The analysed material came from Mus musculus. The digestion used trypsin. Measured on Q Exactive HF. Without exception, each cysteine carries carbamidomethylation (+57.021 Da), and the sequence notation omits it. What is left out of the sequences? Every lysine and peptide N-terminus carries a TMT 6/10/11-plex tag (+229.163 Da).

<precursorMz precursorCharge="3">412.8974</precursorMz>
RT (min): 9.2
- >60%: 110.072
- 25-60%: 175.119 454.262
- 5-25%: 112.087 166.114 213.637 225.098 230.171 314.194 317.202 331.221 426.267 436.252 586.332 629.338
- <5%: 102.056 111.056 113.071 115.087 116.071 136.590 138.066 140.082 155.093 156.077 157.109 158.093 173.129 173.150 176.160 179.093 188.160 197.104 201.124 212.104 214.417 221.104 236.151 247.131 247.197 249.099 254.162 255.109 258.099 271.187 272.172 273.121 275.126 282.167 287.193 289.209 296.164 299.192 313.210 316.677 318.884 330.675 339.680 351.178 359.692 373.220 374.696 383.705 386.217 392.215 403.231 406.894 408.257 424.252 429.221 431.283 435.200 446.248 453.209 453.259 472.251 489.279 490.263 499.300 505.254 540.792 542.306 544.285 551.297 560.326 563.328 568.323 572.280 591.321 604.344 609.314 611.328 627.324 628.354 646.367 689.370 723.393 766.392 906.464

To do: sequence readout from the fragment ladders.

The precursor appears at m/z 412.8974 with charge 3+; its neutral mass is 1235.670 Da.

From the C-terminus, the y series, with water plus one proton (19.018) as its origin:
y1 175.119: +156.101 = R
y2 331.221: +156.102 = R
y3 446.248: +115.027 = D
y5 646.367: +200.119 = a gap consistent with L/I + S, or T + V
Taking the last y ion from MH+ leaves 590.31 = unidentified residues

Reading the b ions from the N-terminus, with a proton (1.007) as the start:
b1 317.202: +316.195 = S with the terminal +229.16
b2 454.262: +137.060 = H
b3 591.321: +137.059 = H
b ion 906.464: +315.143 = unidentified residues
What is left from the last b ion to MH+ less water: 312.20 = a gap consistent with R + R

What the steps support is SHH<gap 200.119>DRR; they leave the rest open.

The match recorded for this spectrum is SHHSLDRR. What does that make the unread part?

SL accounts for the 200.119 gap (calc. 200.116).
Calculated mass 1235.669 Da; observed 1235.670 Da.

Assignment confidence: 0.99
Identified fragments:
110.07  imm. H
175.12  y(1)
454.26  b(2)
317.20  b(1)
426.27  a(2)
230.17  cleaved tag
166.11  y(2)++
112.09  imm. R-NH3
314.19  y(2)-NH3
629.34  y(5)-NH3
436.25  b(2)-H2O
225.10  int HS
331.22  y(2)
289.21  a(1)
158.09  y(1)-NH3
173.13  int SL-CO
157.11  y(1)-H2O
339.68  b(4)++
628.35  y(5)-H2O
296.16  b(3)++
330.68  b(4)-H2O++
472.25  int SLDR
453.21  int HSLD
275.13  int HH
313.21  y(2)-H2O
542.31  y(4)-NH3
429.22  y(3)-NH3
197.10  int HS-CO
392.22  y(6)++
766.39  y(6)-NH3
247.13  int HH-CO
201.12  int SL
646.37  y(5)
591.32  b(3)
906.46  b(6)
563.33  a(3)
446.25  y(3)
383.71  y(6)-NH3++
406.89  prec-H2O+++